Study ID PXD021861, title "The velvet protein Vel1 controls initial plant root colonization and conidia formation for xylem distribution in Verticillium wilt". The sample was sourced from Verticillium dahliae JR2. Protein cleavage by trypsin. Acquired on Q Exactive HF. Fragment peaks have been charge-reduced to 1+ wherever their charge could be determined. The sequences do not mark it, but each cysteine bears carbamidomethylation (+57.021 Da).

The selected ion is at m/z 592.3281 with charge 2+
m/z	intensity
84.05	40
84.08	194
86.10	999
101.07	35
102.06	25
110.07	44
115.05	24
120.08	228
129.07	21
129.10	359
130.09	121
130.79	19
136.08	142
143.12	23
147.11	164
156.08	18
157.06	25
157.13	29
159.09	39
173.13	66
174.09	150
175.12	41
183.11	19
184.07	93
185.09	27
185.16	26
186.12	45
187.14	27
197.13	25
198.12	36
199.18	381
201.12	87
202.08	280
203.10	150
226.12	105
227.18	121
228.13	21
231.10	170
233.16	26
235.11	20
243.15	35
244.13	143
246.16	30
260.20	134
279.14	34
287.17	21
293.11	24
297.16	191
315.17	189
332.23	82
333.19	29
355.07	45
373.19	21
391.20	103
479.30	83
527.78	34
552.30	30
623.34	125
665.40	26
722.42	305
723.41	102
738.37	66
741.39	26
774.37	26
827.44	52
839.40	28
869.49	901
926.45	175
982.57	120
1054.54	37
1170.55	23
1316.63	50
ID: NSIFGSVFGKK
Confidence: 99%
Modifications: none
Elemental formula: C55H86N14O15
Theoretical neutral mass: 1182.6397 Da
Mass error: +1.6 ppm
Share of listed intensity explained: 66%
Precursor neutral mass: 1182.642 Da
Residues the ladder does not order: N1-S2, S6-V7, G9-K10
Fragment ions:
Imm-K-NH3 84.08
Imm-L/I 86.10
Imm-F 120.08
y1-H2O 129.10
y1-NH3 130.09
y1 147.11
internal-SI-CO 173.13
a2 174.09
internal-SI-H2O 183.11
b2-H2O 184.07
internal-GK 186.12
internal-SI 201.12
b2 202.08
internal-GSV-H2O 226.12
internal-GSV 244.13
a3 287.17
b3-H2O 297.16
b3 315.17
y3 332.23
internal-FGK 333.19
internal-FGSV 391.20
y4 479.30
y6 665.40
y7 722.42
y8 869.49
y9 982.57